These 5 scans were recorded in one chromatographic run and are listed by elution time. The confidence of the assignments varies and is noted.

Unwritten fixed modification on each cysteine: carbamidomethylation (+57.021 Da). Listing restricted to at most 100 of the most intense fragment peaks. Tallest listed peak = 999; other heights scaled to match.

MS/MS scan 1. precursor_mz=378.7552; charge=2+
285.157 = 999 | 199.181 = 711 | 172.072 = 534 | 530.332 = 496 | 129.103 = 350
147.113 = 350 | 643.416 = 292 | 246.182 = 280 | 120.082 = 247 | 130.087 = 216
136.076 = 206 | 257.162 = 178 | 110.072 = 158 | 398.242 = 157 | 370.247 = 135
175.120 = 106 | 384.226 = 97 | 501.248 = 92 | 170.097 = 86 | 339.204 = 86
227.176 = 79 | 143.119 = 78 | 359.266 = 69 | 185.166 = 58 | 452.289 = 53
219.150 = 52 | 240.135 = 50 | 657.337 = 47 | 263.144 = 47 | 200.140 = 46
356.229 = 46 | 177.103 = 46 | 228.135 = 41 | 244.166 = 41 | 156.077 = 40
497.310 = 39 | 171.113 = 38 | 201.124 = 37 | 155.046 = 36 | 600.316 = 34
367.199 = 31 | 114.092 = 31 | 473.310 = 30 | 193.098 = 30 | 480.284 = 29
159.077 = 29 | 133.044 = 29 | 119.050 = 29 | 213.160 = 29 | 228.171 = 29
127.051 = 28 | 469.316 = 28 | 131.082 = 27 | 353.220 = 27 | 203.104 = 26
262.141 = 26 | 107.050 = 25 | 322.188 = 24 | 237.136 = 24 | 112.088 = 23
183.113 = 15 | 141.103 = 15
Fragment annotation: y1-H2O at 129.10 | y1-NH3 at 130.09 | y1 at 147.11 | a2 at 199.18 | b2 at 227.18 | y2-H2O at 228.17 | y2 at 246.18 | internal LGN at 285.16 | y3 at 359.27 | a4 at 370.25 | internal GNLV at 384.23 | b4 at 398.24 | y4 at 473.31 | y5 at 530.33 | y6 at 643.42
Ranked matches: {"LLGNLVK": "probable, 95%"}
Intensity explained: 58%
Bonds covered: 6 of 6

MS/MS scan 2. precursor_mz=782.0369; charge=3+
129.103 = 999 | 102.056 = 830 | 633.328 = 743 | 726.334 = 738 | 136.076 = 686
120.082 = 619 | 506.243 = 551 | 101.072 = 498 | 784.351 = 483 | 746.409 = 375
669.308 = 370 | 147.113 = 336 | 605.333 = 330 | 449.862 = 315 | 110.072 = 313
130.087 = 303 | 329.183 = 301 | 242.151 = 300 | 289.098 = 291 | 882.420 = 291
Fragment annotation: imm. Q at 101.07 | imm. E at 102.06 | imm. F at 120.08 | y1-H2O at 129.10 | y1-NH3 at 130.09 | imm. Y at 136.08 | y1 at 147.11 | internal LQ at 242.15 | internal CQ at 289.10 | y3-NH3 at 329.18 | y4 at 506.24 | a5 at 605.33 | b5 at 633.33 | y5 at 669.31 | b6 at 746.41 | y7 at 882.42
Ranked matches: {"KEDFILQNEEESVNYCQAK": "probable, 90%"}
Intensity explained: 81%
Bonds covered: 6 of 18

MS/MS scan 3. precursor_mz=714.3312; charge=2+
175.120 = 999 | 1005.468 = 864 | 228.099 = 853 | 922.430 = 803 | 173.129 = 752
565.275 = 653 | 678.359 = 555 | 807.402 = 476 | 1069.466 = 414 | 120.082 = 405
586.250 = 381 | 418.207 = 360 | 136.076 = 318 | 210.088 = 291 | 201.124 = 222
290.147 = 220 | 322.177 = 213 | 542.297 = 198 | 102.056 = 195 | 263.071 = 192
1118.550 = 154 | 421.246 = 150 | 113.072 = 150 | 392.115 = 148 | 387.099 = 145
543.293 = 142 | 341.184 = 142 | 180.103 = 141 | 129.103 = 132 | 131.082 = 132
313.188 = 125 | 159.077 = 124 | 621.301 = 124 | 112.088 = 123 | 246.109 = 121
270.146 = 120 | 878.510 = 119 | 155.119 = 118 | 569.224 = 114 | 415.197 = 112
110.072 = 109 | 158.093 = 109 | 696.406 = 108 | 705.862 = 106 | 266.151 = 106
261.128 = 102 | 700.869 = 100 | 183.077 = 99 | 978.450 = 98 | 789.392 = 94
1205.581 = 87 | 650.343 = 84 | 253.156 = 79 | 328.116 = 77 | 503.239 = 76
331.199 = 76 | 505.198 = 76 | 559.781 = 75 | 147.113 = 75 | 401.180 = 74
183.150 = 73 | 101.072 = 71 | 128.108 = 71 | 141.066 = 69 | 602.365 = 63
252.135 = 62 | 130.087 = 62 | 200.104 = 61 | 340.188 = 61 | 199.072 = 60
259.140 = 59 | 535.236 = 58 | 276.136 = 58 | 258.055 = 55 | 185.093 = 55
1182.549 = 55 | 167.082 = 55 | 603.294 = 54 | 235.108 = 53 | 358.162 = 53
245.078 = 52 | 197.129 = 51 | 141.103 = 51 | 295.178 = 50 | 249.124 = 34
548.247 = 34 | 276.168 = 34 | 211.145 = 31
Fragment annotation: imm. Q at 101.07 | imm. E at 102.06 | imm. R-NH3 at 112.09 | imm. F at 120.08 | a2 at 131.08 | b2-H2O at 141.07 | y1-NH3 at 158.09 | b2 at 159.08 | internal SI-CO at 173.13 | y1 at 175.12 | internal SI at 201.12 | b3-H2O at 228.10 | internal DE at 245.08 | b3 at 246.11 | internal IM(+15.99) at 261.13 | internal M(+15.99)D at 263.07 | internal FQ at 276.14 | y2 at 290.15 | b4-H2O at 341.18 | internal DEL at 358.16 | internal M(+15.99)DE at 392.12 | y3-NH3 at 401.18 | y3 at 418.21 | y8-CH4SO^2 at 503.24 | internal IM(+15.99)DE at 505.20 | y8^2 at 535.24 | y4-NH3 at 548.25 | y4 at 565.28 | y5 at 678.36 | y6-H2O at 789.39 | y6 at 807.40 | y7 at 922.43 | y8-CH4SO at 1005.47 | y8 at 1069.47 | y9-CH4SO at 1118.55 | y9 at 1182.55 | y10-CH4SO at 1205.58
Ranked matches: {"ASSIM(+15.99)DELFQDR": "secure, 99%"}
Intensity explained: 65%
Bonds covered: 10 of 11
Protein's organism: Equus caballus

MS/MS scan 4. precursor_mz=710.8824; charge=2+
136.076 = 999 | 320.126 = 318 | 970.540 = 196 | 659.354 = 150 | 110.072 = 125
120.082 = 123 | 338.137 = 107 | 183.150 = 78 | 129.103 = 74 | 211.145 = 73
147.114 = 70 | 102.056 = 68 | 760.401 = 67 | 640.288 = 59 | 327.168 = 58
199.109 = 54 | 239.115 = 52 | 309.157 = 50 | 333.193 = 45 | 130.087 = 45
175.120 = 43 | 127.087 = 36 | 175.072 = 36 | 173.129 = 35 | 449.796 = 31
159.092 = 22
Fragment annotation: no ion series assigned
Ranked matches: unknown

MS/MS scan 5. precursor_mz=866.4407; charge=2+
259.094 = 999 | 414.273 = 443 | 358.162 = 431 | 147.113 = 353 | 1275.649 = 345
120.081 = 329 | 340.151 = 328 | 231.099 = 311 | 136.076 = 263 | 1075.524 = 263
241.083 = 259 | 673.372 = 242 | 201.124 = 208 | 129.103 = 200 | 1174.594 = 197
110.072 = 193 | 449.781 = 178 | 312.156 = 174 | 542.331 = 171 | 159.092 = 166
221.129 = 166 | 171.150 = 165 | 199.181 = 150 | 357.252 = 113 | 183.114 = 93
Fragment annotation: y1-H2O at 129.10 | y1 at 147.11 | imm. W at 159.09 | internal VT-H2O at 183.11 | internal VT at 201.12 | a2 at 231.10 | b2-H2O at 241.08 | b2 at 259.09 | b3-H2O at 340.15 | y3 at 357.25 | b3 at 358.16 | y4 at 414.27 | y5 at 542.33 | y6 at 673.37 | y9 at 1075.52 | y10 at 1174.59 | y11 at 1275.65
Ranked matches: {"EEVVTVDTWMQGPLK": "secure, 99%"}
Intensity explained: 76%
Bonds covered: 10 of 14
Protein's organism: Equus caballus

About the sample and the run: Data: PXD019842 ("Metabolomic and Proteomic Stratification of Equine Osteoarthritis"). Origin (species): Equus caballus. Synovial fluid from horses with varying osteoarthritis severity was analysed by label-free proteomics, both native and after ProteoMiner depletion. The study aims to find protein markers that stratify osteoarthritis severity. Recorded for this sample: material: synovial fluid; extract: ProteoMiner depleted. The protease here was trypsin. Note that the instrument was Q Exactive.